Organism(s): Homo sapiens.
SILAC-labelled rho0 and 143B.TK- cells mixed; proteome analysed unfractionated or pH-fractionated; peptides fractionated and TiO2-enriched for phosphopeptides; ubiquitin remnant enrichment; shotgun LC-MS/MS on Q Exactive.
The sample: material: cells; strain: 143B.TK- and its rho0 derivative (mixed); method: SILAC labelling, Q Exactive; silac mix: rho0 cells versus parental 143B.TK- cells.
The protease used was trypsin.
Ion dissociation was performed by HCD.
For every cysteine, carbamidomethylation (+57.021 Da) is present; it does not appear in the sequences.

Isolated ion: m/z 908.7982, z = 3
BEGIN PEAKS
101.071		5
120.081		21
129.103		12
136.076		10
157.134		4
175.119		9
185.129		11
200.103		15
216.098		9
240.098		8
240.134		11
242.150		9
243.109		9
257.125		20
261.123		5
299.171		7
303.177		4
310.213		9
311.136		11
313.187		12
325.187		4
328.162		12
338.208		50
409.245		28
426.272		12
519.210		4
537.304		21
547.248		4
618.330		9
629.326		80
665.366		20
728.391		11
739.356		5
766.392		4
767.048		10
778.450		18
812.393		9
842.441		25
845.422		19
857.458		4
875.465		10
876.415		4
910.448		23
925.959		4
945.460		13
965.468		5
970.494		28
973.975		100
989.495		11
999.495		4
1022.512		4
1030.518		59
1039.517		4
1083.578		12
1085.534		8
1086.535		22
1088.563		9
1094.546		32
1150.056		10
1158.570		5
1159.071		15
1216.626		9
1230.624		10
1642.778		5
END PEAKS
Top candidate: (pyro)-QLLAQQLGAESADSIGAVLNSKDEQR 99%
Modifications: cyclisation to pyroglutamate on the N-terminus | Precursor mass error: +0.1 ppm | Matched intensity: 58% | Bond coverage: 15 of 25 | Source protein: N(6)-adenosine-methyltransferase non-catalytic subunit METTL14 (METTL14, Q9HCE5) | Species: Homo sapiens | Measured neutral mass: 2723.373 Da | Residues whose order the peaks leave open: Q1-L3, A9-E10, S11-A12, D13-I15, G16-A17, N20-K22, D23-E24
Interpreted peaks: y19^2 (973.98); y20^2 (1030.52); b3 (338.21); y21^2 (1094.55); b4 (409.25); b5 (537.30); b6 (665.37); internal QQ (257.13); y16^2 (845.42); b7 (778.45); internal AQ (200.10); y18^2 (945.46); internal LAQ (313.19); internal LLAQ (426.27); internal AQQ (328.16); y8 (989.50); internal LA (185.13); y22-17^2 (1150.06); y1 (175.12); a3 (310.21); y11 (1216.63); y9 (1088.56); internal QL (242.15); y21-18^2 (1085.53); internal QLG (299.17); y22^2 (1158.57); Q immonium (101.07); y19-17^2 (965.47); y7 (876.42); y14^2 (766.39); y2 (303.18); y4 (547.25); internal LA-28 (157.13)